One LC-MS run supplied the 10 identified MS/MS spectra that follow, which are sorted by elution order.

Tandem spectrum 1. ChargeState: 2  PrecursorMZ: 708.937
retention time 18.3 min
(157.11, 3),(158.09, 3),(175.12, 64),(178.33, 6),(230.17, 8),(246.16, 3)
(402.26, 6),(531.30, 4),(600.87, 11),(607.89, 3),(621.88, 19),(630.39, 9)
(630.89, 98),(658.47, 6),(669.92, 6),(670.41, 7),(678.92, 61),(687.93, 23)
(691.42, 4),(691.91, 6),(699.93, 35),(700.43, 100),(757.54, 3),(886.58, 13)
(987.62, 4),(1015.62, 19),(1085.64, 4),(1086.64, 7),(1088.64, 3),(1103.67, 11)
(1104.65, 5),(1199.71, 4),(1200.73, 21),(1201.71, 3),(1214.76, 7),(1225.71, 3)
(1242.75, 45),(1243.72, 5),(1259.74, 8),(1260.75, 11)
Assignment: (+229.16)-AK(+229.16)VEEARR 99%
Modified residues: a TMT 6/10/11-plex tag on the N-terminus and a TMT 6/10/11-plex tag on K2
Calculated mass: 1415.8614 Da
Explained intensity: 52%
Bonds covered: 6 of 7
Order not fixed by the main ion series: A1-K2
Peak assignments:
(157.11, 3) (y(1)-H2O),(158.09, 3) (y(1)-NH3),(175.12, 64) (y(1)),(178.33, 6) (?),(230.17, 8) (intact tag),(246.16, 3) (?)
(402.26, 6) (y(3)),(531.30, 4) (y(4)),(600.87, 11) (?),(607.89, 3) (?),(621.88, 19) (b(7) 2+),(630.39, 9) (?)
(630.89, 98) (?),(658.47, 6) (b(2)),(669.92, 6) (?),(670.41, 7) (?),(678.92, 61) (?),(687.93, 23) (?)
(691.42, 4) (?),(691.91, 6) (?),(699.93, 35) (precursor-H2O 2+),(700.43, 100) (precursor-NH3 2+),(757.54, 3) (b(3)),(886.58, 13) (b(4))
(987.62, 4) (a(5)),(1015.62, 19) (b(5)),(1085.64, 4) (?),(1086.64, 7) (b(6)),(1088.64, 3) (?),(1103.67, 11) (?)
(1104.65, 5) (?),(1199.71, 4) (?),(1200.73, 21) (?),(1201.71, 3) (?),(1214.76, 7) (a(7)),(1225.71, 3) (b(7)-NH3)
(1242.75, 45) (b(7)),(1243.72, 5) (?),(1259.74, 8) (?),(1260.75, 11) (?)

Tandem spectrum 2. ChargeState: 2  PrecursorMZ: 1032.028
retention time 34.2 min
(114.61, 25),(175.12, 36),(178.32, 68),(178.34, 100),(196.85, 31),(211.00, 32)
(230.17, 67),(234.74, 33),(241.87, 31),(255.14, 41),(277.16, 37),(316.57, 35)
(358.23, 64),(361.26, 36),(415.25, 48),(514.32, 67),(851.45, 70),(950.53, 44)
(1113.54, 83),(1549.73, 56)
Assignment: (+229.16)-QGVSYSVHAYTGQPSPR 90%
Modified residues: a TMT 6/10/11-plex tag on the N-terminus
Calculated mass: 2062.0435 Da
Explained intensity: 57%
Bonds covered: 6 of 16
Order not fixed by the main ion series: S4-S6, H8-P16
Peak assignments:
(114.61, 25) (?),(175.12, 36) (y(1)),(178.32, 68) (?),(178.34, 100) (?),(196.85, 31) (?),(211.00, 32) (?)
(230.17, 67) (intact tag),(234.74, 33) (?),(241.87, 31) (?),(255.14, 41) (y(2)-NH3),(277.16, 37) (?),(316.57, 35) (?)
(358.23, 64) (b(1)),(361.26, 36) (?),(415.25, 48) (b(2)),(514.32, 67) (b(3)),(851.45, 70) (b(6)),(950.53, 44) (b(7))
(1113.54, 83) (y(10)),(1549.73, 56) (y(14))

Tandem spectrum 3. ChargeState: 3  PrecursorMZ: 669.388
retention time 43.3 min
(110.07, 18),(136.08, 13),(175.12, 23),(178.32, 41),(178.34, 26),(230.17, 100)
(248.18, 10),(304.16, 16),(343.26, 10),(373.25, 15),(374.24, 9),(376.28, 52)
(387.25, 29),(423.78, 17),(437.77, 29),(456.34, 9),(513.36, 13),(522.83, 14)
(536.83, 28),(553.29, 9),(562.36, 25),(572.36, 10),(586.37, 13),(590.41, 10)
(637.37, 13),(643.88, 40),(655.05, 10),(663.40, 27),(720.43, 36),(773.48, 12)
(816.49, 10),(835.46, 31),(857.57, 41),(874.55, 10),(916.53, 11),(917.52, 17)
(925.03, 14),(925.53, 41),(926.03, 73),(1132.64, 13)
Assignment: (+229.16)-K(+229.16)GETPTVDGTWK(+229.16) 99%
Modified residues: a TMT 6/10/11-plex tag on the N-terminus, a TMT 6/10/11-plex tag on K1 and a TMT 6/10/11-plex tag on K12
Calculated mass: 2005.1453 Da
Explained intensity: 43%
Bonds covered: 7 of 11
Order not fixed by the main ion series: K1-E3, P5-T6, G9-T10
Peak assignments:
(110.07, 18) (?),(136.08, 13) (?),(175.12, 23) (?),(178.32, 41) (?),(178.34, 26) (?),(230.17, 100) (intact tag)
(248.18, 10) (?),(304.16, 16) (?),(343.26, 10) (?),(373.25, 15) (?),(374.24, 9) (?),(376.28, 52) (y(1))
(387.25, 29) (b(3) 2+),(423.78, 17) (?),(437.77, 29) (b(4) 2+),(456.34, 9) (?),(513.36, 13) (?),(522.83, 14) (?)
(536.83, 28) (b(6) 2+),(553.29, 9) (?),(562.36, 25) (y(2)),(572.36, 10) (?),(586.37, 13) (b(7) 2+),(590.41, 10) (?)
(637.37, 13) (?),(643.88, 40) (b(8) 2+),(655.05, 10) (?),(663.40, 27) (?),(720.43, 36) (y(4)),(773.48, 12) (?)
(816.49, 10) (?),(835.46, 31) (y(5)),(857.57, 41) (?),(874.55, 10) (b(4)),(916.53, 11) (?),(917.52, 17) (?)
(925.03, 14) (?),(925.53, 41) (?),(926.03, 73) (?),(1132.64, 13) (y(8))

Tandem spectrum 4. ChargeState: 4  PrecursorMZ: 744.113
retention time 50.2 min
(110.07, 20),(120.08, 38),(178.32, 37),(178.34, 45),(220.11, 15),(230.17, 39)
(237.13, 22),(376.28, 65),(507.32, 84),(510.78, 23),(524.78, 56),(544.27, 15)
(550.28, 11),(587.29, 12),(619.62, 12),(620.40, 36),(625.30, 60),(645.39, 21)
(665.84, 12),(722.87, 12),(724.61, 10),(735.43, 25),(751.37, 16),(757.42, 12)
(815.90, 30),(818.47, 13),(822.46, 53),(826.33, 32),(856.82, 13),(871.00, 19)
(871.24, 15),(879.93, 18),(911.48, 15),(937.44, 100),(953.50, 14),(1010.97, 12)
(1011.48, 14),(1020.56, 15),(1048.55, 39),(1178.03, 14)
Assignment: (+229.16)-RQENPGHPGGAGGGEQDFMSDLMK(+229.16) 99%
Modified residues: a TMT 6/10/11-plex tag on the N-terminus and a TMT 6/10/11-plex tag on K24
Calculated mass: 2972.4275 Da
Explained intensity: 71%
Bonds covered: 15 of 23
Order not fixed by the main ion series: R1-N4, P5-G6, P8-A11
Peak assignments:
(110.07, 20) (immonium H),(120.08, 38) (immonium F),(178.32, 37) (?),(178.34, 45) (?),(220.11, 15) (?),(230.17, 39) (intact tag)
(237.13, 22) (?),(376.28, 65) (y(1)),(507.32, 84) (y(2)),(510.78, 23) (?),(524.78, 56) (b(7) 2+),(544.27, 15) (b(15) 3+)
(550.28, 11) (?),(587.29, 12) (?),(619.62, 12) (?),(620.40, 36) (y(3)),(625.30, 60) (b(17) 3+),(645.39, 21) (?)
(665.84, 12) (b(11) 2+),(722.87, 12) (b(13) 2+),(724.61, 10) (?),(735.43, 25) (y(4)),(751.37, 16) (b(14) 2+),(757.42, 12) (b(4))
(815.90, 30) (b(15) 2+),(818.47, 13) (?),(822.46, 53) (y(5)),(826.33, 32) (?),(856.82, 13) (?),(871.00, 19) (?)
(871.24, 15) (?),(879.93, 18) (b(16) 2+),(911.48, 15) (b(6)),(937.44, 100) (b(17) 2+),(953.50, 14) (y(6)),(1010.97, 12) (b(18) 2+)
(1011.48, 14) (?),(1020.56, 15) (a(7)),(1048.55, 39) (b(7)),(1178.03, 14) (?)

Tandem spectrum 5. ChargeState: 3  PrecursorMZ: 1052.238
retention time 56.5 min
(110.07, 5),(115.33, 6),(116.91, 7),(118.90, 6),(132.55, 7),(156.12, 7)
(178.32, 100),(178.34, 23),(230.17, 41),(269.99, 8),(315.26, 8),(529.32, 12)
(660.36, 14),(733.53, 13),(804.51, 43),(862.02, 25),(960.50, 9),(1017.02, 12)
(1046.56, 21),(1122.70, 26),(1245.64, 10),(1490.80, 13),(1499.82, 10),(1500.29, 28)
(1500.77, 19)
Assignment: (+229.16)-LGEMWNNTAADDK(+229.16)QPYEK(+229.16)K(+229.16) 90%
Modified residues: a TMT 6/10/11-plex tag on the N-terminus, a TMT 6/10/11-plex tag on K13, a TMT 6/10/11-plex tag on K18 and a TMT 6/10/11-plex tag on K19
Calculated mass: 3153.6940 Da
Explained intensity: 45%
Bonds covered: 6 of 18
Order not fixed by the main ion series: L1-E3, W5-D11, K13-Q14, P15-E17
Peak assignments:
(110.07, 5) (?),(115.33, 6) (?),(116.91, 7) (?),(118.90, 6) (?),(132.55, 7) (?),(156.12, 7) (?)
(178.32, 100) (?),(178.34, 23) (?),(230.17, 41) (intact tag),(269.99, 8) (?),(315.26, 8) (a(1)),(529.32, 12) (b(3))
(660.36, 14) (b(4)),(733.53, 13) (y(2)),(804.51, 43) (y(7) 2+),(862.02, 25) (y(8) 2+),(960.50, 9) (?),(1017.02, 12) (b(14) 2+)
(1046.56, 21) (precursor-NH3 3+),(1122.70, 26) (y(5)),(1245.64, 10) (?),(1490.80, 13) (?),(1499.82, 10) (?),(1500.29, 28) (?)
(1500.77, 19) (?)

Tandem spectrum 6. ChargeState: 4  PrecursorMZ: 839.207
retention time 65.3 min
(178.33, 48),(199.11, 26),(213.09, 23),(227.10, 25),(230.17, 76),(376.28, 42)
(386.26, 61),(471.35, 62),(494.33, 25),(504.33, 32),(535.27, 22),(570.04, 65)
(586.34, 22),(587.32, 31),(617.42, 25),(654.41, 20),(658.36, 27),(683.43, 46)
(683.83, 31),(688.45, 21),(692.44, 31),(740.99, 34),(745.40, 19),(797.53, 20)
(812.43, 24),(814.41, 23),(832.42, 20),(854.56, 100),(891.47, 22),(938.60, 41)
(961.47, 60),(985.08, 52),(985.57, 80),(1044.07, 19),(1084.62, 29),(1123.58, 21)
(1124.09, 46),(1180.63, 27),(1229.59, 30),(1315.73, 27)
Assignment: (+229.16)-DLEASSEPEPTPGAAK(+229.16)PETPQAPPLLPR 90%
Modified residues: a TMT 6/10/11-plex tag on the N-terminus and a TMT 6/10/11-plex tag on K16
Calculated mass: 3352.7920 Da
Explained intensity: 35%
Bonds covered: 8 of 27
Order not fixed by the main ion series: D1-E3, P8-T11, P12-K16, P17-A22, P23-R28
Peak assignments:
(178.33, 48) (?),(199.11, 26) (?),(213.09, 23) (?),(227.10, 25) (?),(230.17, 76) (intact tag),(376.28, 42) (?)
(386.26, 61) (?),(471.35, 62) (?),(494.33, 25) (?),(504.33, 32) (?),(535.27, 22) (?),(570.04, 65) (?)
(586.34, 22) (?),(587.32, 31) (b(3)),(617.42, 25) (?),(654.41, 20) (internal PGAAK(+229.16)),(658.36, 27) (b(4)),(683.43, 46) (?)
(683.83, 31) (?),(688.45, 21) (?),(692.44, 31) (y(6)),(740.99, 34) (?),(745.40, 19) (b(5)),(797.53, 20) (?)
(812.43, 24) (?),(814.41, 23) (b(6)-H2O),(832.42, 20) (b(6)),(854.56, 100) (?),(891.47, 22) (?),(938.60, 41) (?)
(961.47, 60) (b(7)),(985.08, 52) (y(17) 2+),(985.57, 80) (y(17) 2+ isotope),(1044.07, 19) (?),(1084.62, 29) (?),(1123.58, 21) (?)
(1124.09, 46) (b(18)-H2O 2+),(1180.63, 27) (?),(1229.59, 30) (?),(1315.73, 27) (y(12))

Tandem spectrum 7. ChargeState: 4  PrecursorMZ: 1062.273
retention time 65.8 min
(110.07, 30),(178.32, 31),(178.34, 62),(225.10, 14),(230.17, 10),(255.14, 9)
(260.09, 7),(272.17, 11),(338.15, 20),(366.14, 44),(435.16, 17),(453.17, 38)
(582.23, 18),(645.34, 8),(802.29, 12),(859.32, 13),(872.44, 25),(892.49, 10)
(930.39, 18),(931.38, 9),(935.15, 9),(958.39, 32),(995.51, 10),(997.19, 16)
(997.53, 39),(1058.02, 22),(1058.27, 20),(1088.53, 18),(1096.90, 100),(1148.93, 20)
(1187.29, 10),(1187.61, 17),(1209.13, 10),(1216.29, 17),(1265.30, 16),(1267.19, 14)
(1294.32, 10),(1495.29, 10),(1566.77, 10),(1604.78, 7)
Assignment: (+42.01)-ADHSFSDGVPSDSVEAAK(+229.16)NASNTEK(+229.16)LTDQVMQNPR 90%
Modified residues: acetylation on the N-terminus, a TMT 6/10/11-plex tag on K18 and a TMT 6/10/11-plex tag on K25
Calculated mass: 4245.0650 Da
Explained intensity: 72%
Bonds covered: 12 of 34
Order not fixed by the main ion series: A1-H3, S6-D7, P10-D12, S13-V14, E15-A20, S21-L26, T27-D28, Q29-N33, P34-R35
Peak assignments:
(110.07, 30) (immonium H),(178.32, 31) (?),(178.34, 62) (?),(225.10, 14) (internal HS),(230.17, 10) (intact tag),(255.14, 9) (y(2)-NH3)
(260.09, 7) (internal SDG),(272.17, 11) (y(2)),(338.15, 20) (a(3)),(366.14, 44) (b(3)),(435.16, 17) (b(4)-H2O),(453.17, 38) (b(4))
(582.23, 18) (b(5)-H2O),(645.34, 8) (?),(802.29, 12) (b(7)),(859.32, 13) (b(8)),(872.44, 25) (y(7)),(892.49, 10) (?)
(930.39, 18) (a(9)),(931.38, 9) (?),(935.15, 9) (y(21) 3+),(958.39, 32) (b(9)),(995.51, 10) (y(15) 2+),(997.19, 16) (y(23) 3+)
(997.53, 39) (?),(1058.02, 22) (precursor-NH3 4+),(1058.27, 20) (precursor-NH3 4+ isotope),(1088.53, 18) (y(9)),(1096.90, 100) (y(26) 3+),(1148.93, 20) (y(28) 3+)
(1187.29, 10) (?),(1187.61, 17) (?),(1209.13, 10) (?),(1216.29, 17) (y(30) 3+),(1265.30, 16) (y(31) 3+),(1267.19, 14) (?)
(1294.32, 10) (y(32) 3+),(1495.29, 10) (y(23) 2+),(1566.77, 10) (?),(1604.78, 7) (?)

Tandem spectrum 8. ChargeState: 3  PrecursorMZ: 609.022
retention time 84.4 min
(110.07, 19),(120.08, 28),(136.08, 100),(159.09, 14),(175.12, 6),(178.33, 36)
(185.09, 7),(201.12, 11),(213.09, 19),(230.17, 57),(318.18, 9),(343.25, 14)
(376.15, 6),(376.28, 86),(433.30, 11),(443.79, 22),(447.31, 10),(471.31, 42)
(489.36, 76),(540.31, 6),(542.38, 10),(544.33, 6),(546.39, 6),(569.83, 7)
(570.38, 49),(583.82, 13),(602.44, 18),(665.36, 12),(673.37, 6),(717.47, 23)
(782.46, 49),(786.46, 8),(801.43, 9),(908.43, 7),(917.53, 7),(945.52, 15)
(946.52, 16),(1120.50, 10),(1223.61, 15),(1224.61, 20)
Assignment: (+229.16)-IQVPDYYDIIK(+229.16) 99%
Modified residues: a TMT 6/10/11-plex tag on the N-terminus and a TMT 6/10/11-plex tag on K11
Calculated mass: 1824.0439 Da
Explained intensity: 70%
Bonds covered: 9 of 10
Order not fixed by the main ion series: P4-D5
Peak assignments:
(110.07, 19) (?),(120.08, 28) (?),(136.08, 100) (immonium Y),(159.09, 14) (?),(175.12, 6) (?),(178.33, 36) (?)
(185.09, 7) (internal PD-CO),(201.12, 11) (?),(213.09, 19) (internal PD),(230.17, 57) (intact tag),(318.18, 9) (?),(343.25, 14) (b(1))
(376.15, 6) (?),(376.28, 86) (y(1)),(433.30, 11) (?),(443.79, 22) (?),(447.31, 10) (?),(471.31, 42) (b(2))
(489.36, 76) (y(2)),(540.31, 6) (?),(542.38, 10) (a(3)),(544.33, 6) (?),(546.39, 6) (?),(569.83, 7) (?)
(570.38, 49) (b(3)),(583.82, 13) (?),(602.44, 18) (y(3)),(665.36, 12) (?),(673.37, 6) (?),(717.47, 23) (y(4))
(782.46, 49) (b(5)),(786.46, 8) (?),(801.43, 9) (?),(908.43, 7) (?),(917.53, 7) (a(6)),(945.52, 15) (b(6))
(946.52, 16) (b(6) isotope),(1120.50, 10) (?),(1223.61, 15) (b(8)),(1224.61, 20) (b(8) isotope)

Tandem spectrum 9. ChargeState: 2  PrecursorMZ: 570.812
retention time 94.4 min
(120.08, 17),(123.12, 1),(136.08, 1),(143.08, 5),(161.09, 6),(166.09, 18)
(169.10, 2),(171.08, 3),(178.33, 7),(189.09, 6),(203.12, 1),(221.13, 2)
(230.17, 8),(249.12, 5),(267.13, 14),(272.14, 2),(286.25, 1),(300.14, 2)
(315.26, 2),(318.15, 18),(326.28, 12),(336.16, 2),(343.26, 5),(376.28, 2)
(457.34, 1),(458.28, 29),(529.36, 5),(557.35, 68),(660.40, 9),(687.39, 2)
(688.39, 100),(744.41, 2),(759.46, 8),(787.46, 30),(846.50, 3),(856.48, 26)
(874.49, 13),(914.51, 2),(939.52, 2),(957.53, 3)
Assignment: (+229.16)-SLLEMATF 90%
Modified residues: a TMT 6/10/11-plex tag on the N-terminus
Calculated mass: 1139.6099 Da
Explained intensity: 24%
Bonds covered: 2 of 7
Order not fixed by the main ion series: S1-A6
Peak assignments:
(120.08, 17) (immonium F),(123.12, 1) (?),(136.08, 1) (?),(143.08, 5) (?),(161.09, 6) (?),(166.09, 18) (y(1))
(169.10, 2) (?),(171.08, 3) (?),(178.33, 7) (?),(189.09, 6) (?),(203.12, 1) (?),(221.13, 2) (?)
(230.17, 8) (intact tag),(249.12, 5) (y(2)-H2O),(267.13, 14) (y(2)),(272.14, 2) (?),(286.25, 1) (?),(300.14, 2) (?)
(315.26, 2) (?),(318.15, 18) (?),(326.28, 12) (?),(336.16, 2) (?),(343.26, 5) (?),(376.28, 2) (?)
(457.34, 1) (?),(458.28, 29) (?),(529.36, 5) (?),(557.35, 68) (?),(660.40, 9) (?),(687.39, 2) (?)
(688.39, 100) (?),(744.41, 2) (?),(759.46, 8) (?),(787.46, 30) (?),(846.50, 3) (a(6)),(856.48, 26) (b(6)-H2O)
(874.49, 13) (b(6)),(914.51, 2) (?),(939.52, 2) (?),(957.53, 3) (b(7)-H2O)

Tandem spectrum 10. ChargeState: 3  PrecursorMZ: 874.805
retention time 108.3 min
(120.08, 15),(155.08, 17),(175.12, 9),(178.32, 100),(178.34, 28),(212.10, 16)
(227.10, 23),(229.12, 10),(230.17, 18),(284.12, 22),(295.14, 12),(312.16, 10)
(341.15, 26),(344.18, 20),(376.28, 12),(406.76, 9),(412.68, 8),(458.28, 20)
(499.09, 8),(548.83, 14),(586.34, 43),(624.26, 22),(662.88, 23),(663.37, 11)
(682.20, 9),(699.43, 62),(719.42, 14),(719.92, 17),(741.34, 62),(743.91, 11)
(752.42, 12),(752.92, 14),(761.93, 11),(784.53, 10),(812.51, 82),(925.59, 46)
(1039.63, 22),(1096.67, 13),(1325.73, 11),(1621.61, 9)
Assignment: (+229.16)-LDQILLNGNNITMLVPGGEGPEV 90%
Modified residues: a TMT 6/10/11-plex tag on the N-terminus
Calculated mass: 2621.3937 Da
Explained intensity: 56%
Bonds covered: 9 of 22
Order not fixed by the main ion series: L1-D2, N9-V15, P16-G20, P21-V23
Peak assignments:
(120.08, 15) (?),(155.08, 17) (internal PG),(175.12, 9) (?),(178.32, 100) (?),(178.34, 28) (?),(212.10, 16) (internal PGG)
(227.10, 23) (internal PE),(229.12, 10) (y(2)-H2O),(230.17, 18) (intact tag),(284.12, 22) (internal EGP),(295.14, 12) (?),(312.16, 10) (?)
(341.15, 26) (internal PGGE),(344.18, 20) (y(3)),(376.28, 12) (?),(406.76, 9) (?),(412.68, 8) (?),(458.28, 20) (b(2))
(499.09, 8) (?),(548.83, 14) (?),(586.34, 43) (b(3)),(624.26, 22) (?),(662.88, 23) (?),(663.37, 11) (?)
(682.20, 9) (?),(699.43, 62) (b(4)),(719.42, 14) (?),(719.92, 17) (?),(741.34, 62) (y(8)),(743.91, 11) (?)
(752.42, 12) (?),(752.92, 14) (?),(761.93, 11) (?),(784.53, 10) (?),(812.51, 82) (b(5)),(925.59, 46) (b(6))
(1039.63, 22) (b(7)),(1096.67, 13) (b(8)),(1325.73, 11) (?),(1621.61, 9) (?)

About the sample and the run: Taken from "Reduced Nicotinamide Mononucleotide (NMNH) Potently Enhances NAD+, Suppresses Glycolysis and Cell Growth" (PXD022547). The sample derives from Homo sapiens. Conditions of this sample: material: cultured cells. The protease here was trypsin. Instrument and fragmentation method: Orbitrap Fusion Lumos, HCD.